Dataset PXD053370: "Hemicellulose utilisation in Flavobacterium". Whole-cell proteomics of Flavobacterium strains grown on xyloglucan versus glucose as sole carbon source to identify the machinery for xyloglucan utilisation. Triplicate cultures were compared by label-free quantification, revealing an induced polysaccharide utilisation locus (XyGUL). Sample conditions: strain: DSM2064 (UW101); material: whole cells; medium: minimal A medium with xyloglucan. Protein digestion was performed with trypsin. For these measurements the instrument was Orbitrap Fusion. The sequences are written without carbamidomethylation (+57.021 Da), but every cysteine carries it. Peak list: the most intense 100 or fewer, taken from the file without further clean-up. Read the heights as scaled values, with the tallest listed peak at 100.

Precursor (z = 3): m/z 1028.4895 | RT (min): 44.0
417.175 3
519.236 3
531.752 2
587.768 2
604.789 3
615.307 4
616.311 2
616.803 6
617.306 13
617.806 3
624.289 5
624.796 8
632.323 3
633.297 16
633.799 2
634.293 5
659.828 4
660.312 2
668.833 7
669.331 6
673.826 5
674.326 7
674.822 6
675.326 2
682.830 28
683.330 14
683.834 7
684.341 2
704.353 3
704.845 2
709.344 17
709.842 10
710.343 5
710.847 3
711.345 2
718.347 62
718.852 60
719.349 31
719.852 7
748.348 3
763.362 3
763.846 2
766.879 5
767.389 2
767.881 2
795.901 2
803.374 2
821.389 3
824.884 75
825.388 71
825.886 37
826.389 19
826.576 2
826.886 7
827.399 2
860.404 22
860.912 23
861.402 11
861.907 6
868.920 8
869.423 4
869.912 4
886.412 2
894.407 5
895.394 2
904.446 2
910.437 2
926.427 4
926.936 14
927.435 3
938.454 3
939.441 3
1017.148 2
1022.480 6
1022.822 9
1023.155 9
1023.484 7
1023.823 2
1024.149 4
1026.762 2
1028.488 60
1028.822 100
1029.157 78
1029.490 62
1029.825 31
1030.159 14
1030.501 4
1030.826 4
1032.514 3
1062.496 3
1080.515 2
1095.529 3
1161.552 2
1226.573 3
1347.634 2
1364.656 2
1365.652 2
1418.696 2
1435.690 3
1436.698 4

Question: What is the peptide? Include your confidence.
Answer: EPASHWITGTQGVAPGFDPLQMMIDEAGK [0.98]

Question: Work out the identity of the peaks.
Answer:
- precursor³⁺ 13C, 1028.822
- precursor³⁺ 13C2, 1029.157
- y15²⁺, 824.884
- y15²⁺ 13C, 825.388
- precursor³⁺ 13C3, 1029.490
- b14²⁺, 718.347
- precursor³⁺, 1028.488
- b14²⁺ 13C, 718.852
- y15²⁺ 13C2, 825.886
- b14²⁺ 13C2, 719.349
- b13²⁺, 682.830
- y16²⁺ 13C, 860.912
- y16²⁺, 860.404
- y15²⁺ 13C3, 826.389
- b14-H2O²⁺, 709.344
- b12²⁺, 633.297
- b13²⁺ 13C, 683.330
- b14-H2O²⁺ 13C, 709.842
- b17²⁺, 868.920
- b12-H2O²⁺ 13C, 624.796
- b14²⁺ 13C3, 719.852
- y12²⁺, 674.326
- b13²⁺ 13C2, 683.834
- y12²⁺ 13C, 674.822
- y11²⁺, 616.803
- b12-H2O²⁺, 624.289
- b13-H2O²⁺, 673.826
- b15²⁺, 766.879
- y8, 894.407
- b14-H2O²⁺ 13C2, 710.343
- b17²⁺ 13C, 869.423
- b14 13C, 1436.698
- b18²⁺, 926.427
- y6-NH3, 615.307
- b7, 821.389
- b21²⁺, 1095.529
- b11²⁺, 604.789
- y6, 632.323
- y7, 763.362
- b10-H2O, 1062.496
- y5, 519.236
- b23²⁺, 1226.573
- internal PGFD, 417.175
- b14-H2O²⁺ 13C3, 710.847
- y18²⁺, 938.454
- b14, 1435.690
- b13 13C, 1365.652
- y6-NH3 13C, 616.311
- b10-H2O²⁺, 531.752
- b7-H2O, 803.374
- b10, 1080.515
- y12²⁺ 13C2, 675.326
- b13, 1364.656
- y12, 1347.634
- b12²⁺ 13C, 633.799
- b13²⁺ 13C3, 684.341

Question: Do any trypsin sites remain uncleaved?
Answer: None present.

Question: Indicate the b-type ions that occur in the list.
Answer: b7, b10, b11, b12, b13, b14, b15, b17, b18, b21 and b23.